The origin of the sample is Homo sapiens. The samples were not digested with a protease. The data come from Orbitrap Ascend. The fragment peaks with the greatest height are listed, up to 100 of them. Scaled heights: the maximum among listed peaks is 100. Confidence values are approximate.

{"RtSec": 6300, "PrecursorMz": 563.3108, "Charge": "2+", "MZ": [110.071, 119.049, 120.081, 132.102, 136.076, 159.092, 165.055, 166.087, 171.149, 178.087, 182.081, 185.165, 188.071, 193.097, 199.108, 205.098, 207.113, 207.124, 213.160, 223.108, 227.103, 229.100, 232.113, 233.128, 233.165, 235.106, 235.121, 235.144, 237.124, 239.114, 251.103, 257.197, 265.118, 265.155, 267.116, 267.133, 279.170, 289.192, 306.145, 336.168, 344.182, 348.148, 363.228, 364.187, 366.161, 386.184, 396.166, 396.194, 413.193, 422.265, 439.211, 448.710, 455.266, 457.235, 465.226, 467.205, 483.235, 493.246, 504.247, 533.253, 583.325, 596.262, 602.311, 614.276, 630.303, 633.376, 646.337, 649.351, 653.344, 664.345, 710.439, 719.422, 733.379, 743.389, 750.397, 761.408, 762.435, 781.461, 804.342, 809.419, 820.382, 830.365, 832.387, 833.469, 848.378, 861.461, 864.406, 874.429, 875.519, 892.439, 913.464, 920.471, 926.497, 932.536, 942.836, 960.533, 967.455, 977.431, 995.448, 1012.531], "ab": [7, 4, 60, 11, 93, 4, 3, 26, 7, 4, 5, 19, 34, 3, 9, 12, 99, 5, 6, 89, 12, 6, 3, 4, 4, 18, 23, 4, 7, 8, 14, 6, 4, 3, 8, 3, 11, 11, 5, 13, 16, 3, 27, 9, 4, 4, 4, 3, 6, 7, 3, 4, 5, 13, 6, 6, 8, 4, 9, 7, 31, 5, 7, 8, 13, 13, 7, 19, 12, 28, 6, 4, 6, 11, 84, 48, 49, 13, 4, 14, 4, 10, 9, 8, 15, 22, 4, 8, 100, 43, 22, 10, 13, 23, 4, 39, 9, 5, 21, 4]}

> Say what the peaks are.
875.519: y7, 136.076: imm Y, 223.108: a2, 120.081: imm F, 762.435: y6, 960.533: b8, 166.087: y1, 932.536: a8, 861.461: b7, 649.351: y5, 251.103: b2, 633.376: b5, 364.187: b3, 833.469: a7, 493.246: y4, 265.155: y2, 396.194: y3

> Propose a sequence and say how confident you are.
SYLLRPMVF
Confidence: 99%
Probable co-eluting peptide: AYMPHTFFI, 2+, precursor 563.77. Ions: 132.102: y1, 235.106: b2, 279.170: y2, 664.345: y5, 848.378: b7, 892.439: y7, 995.448: b8